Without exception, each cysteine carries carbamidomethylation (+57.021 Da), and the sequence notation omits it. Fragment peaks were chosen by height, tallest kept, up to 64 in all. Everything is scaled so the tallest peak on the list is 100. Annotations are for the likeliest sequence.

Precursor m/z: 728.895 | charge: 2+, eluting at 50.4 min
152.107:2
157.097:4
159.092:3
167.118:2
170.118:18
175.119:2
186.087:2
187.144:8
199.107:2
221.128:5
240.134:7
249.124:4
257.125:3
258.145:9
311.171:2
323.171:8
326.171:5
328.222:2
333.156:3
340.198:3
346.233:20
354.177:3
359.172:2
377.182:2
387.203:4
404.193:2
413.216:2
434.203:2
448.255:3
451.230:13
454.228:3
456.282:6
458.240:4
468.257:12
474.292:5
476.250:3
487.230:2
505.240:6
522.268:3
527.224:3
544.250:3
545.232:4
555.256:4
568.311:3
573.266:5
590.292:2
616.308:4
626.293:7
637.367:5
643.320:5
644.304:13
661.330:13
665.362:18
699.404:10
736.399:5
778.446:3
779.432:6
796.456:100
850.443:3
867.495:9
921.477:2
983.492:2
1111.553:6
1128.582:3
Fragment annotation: 346.233 is y2, 474.292 is y3, 699.404 is y5, 796.456 is y6, 867.495 is y7, 157.097 is b2, 258.145 is b3, 476.250 is b5, 590.292 is b6, 661.330 is b7, 983.492 is b10, 1111.553 is b11, 328.222 is y2-H2O, 456.282 is y3-H2O, 779.432 is y6-NH3, 240.134 is b3-H2O, 387.203 is b4-H2O, 458.240 is b5-H2O, 573.266 is b6-NH3, 643.320 is b7-H2O, 644.304 is b7-NH3, 448.255 is a5, 186.087 is int AN, 221.128 is int TF-CO, 249.124 is int TF, 257.125 is int QQ, 323.171 is int PPQ, 333.156 is int FAN, 354.177 is int PQQ, 404.193 is int FANA, 434.203 is int TFAN, 451.230 is int PPQQ, 568.311 is int PQQK(hib), 665.362 is int PPQQK(hib)
Peptide call: GVTFANAPPQQK(hib)L, probability 0.90
Mods: hydroxyisobutyrylation on K12
Elemental formula: C66H105N17O20
Theoretical neutral mass: 1455.7722 Da
Intensity explained: 71%
Bond coverage: 8 of 12
Precursor neutral mass: 1455.775 Da

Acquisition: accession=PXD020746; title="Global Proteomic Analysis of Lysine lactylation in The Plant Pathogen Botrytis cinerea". Conditions of this sample: organism: Botrytis cinerea; strain: B05.10; material: mycelium; genotype: wild type; medium: YEPD; extract: anti-lactyllysine enriched tryptic peptides. Proteins were digested with trypsin. Measured on Q Exactive HF (HCD).